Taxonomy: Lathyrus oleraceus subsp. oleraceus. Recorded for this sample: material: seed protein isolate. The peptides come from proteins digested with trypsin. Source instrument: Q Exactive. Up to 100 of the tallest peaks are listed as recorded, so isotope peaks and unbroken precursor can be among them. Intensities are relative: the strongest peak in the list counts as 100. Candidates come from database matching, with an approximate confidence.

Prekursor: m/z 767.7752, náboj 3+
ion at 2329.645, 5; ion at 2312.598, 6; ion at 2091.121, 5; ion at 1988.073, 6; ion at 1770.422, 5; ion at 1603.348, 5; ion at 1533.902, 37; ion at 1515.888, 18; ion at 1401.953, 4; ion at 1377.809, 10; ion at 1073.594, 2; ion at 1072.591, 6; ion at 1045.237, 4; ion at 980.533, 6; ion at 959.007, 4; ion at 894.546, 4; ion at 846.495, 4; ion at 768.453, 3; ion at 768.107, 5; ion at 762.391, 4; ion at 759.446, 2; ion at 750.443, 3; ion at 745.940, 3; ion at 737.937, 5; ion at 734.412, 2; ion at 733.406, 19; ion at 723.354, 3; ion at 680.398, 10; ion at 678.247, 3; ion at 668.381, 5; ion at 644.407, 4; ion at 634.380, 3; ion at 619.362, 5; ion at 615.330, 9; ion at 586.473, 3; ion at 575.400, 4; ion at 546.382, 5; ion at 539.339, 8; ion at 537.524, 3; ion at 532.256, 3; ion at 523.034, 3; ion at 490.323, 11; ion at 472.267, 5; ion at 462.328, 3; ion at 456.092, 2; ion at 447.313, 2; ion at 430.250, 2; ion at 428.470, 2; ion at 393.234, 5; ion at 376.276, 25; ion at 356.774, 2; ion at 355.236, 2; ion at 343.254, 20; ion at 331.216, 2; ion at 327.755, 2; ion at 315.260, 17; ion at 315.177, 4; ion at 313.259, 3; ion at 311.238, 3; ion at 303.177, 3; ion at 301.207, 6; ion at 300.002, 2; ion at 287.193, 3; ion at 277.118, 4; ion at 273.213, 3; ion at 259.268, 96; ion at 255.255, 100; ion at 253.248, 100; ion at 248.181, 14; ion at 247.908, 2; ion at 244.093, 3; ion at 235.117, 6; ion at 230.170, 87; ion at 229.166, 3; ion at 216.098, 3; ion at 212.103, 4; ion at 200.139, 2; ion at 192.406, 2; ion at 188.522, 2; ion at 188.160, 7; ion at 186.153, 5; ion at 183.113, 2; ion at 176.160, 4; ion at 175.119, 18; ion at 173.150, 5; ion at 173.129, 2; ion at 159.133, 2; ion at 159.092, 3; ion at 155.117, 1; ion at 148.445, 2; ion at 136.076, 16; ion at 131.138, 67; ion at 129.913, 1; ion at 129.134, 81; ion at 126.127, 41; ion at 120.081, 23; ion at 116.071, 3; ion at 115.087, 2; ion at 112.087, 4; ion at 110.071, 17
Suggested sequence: (+229.16)-IFENLQNYRLLEYK(+229.16) (confident)
PTMs: a TMT 6/10/11-plex tag on the N-terminus and a TMT 6/10/11-plex tag on K14; Chemical formula: C102[13C]8H171N23[15N]2O28; Monoisotopic mass: 2300.2934 Da; Explained intensity: 40%; Bonds covered: 9 of 13
Assigned peaks: 376.28 [y1]; 539.34 [y2]; 668.38 [y3]; 894.55 [y5]; 343.25 [b1]; 490.32 [b2]; 619.36 [b3]; 733.41 [b4]; 846.50 [b5]; 315.26 [a1]; 462.33 [a2]; 112.09 [imm R-NH3]; 120.08 [imm F]; 136.08 [imm Y]; 230.17 [intact tag]; 126.13 [tag reporter]; 129.13 [tag reporter]; 131.14 [tag reporter]; 734.41 [b4 13C]